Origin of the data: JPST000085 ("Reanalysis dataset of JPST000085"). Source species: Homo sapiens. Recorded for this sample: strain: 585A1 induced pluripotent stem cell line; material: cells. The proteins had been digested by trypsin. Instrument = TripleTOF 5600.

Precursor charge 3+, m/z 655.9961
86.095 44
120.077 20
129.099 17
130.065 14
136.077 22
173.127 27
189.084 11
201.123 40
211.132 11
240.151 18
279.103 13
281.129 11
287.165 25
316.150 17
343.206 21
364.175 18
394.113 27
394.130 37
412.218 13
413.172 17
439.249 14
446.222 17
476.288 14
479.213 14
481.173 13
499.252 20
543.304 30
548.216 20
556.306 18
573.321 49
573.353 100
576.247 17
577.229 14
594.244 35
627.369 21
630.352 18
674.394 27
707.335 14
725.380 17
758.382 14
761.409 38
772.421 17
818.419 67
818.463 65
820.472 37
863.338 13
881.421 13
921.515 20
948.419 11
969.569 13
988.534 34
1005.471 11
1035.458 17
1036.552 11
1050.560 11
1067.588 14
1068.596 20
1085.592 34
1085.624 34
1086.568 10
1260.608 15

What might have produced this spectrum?
SIYDDISSPGLGSTPLTSR (prob. 0.99)

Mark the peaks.
- immonium L/I, 86.095
- immonium Y, 136.077
- a2, 173.127
- b2, 201.123
- internal-DIS, 316.150
- internal-PGLGS, 412.218
- y4, 476.288
- b4, 479.213
- y11++, 543.304
- y5-NH3, 556.306
- b5, 594.244
- y6, 674.394
- b6, 707.335
- y7, 761.409
- y10, 988.534
- b10, 1035.458
- y11-H2O, 1067.588
- y11, 1085.592

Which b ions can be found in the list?
b2, b4, b5, b6 and b10.

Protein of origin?
Nucleoporin NUP35 (NUP35, Q8NFH5), residues 93 to 111.